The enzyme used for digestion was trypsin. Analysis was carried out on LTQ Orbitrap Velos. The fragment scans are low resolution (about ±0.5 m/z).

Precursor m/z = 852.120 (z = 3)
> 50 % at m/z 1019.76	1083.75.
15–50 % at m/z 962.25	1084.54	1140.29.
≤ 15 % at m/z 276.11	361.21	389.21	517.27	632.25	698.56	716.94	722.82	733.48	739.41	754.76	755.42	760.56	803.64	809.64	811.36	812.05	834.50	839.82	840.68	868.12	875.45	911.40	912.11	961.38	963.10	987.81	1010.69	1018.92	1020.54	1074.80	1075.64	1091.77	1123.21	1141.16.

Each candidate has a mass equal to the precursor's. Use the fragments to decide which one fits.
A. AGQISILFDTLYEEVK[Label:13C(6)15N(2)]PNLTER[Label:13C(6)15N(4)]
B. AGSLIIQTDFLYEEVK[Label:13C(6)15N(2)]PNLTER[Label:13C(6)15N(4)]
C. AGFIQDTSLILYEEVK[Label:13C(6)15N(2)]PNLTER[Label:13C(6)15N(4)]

Answer: C
How many b and y ions does each candidate match? 4 for A, 4 for B and 16 for C.

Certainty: near certain
Fragment ions: 739.41: y6, 698.56: y11(2+), 811.36: y13(2+), 868.12: y14(2+), 911.40: y15(2+), 962.25: y16(2+), 1019.76: y17(2+), 1083.75: y18(2+), 722.82: y18(3+), 1140.29: y19(2+), 760.56: y19(3+), 809.64: y20(3+), 276.11: b3, 389.21: b4, 517.27: b5, 1010.69: y17-H2O(2+), 1074.80: y18-H2O(2+)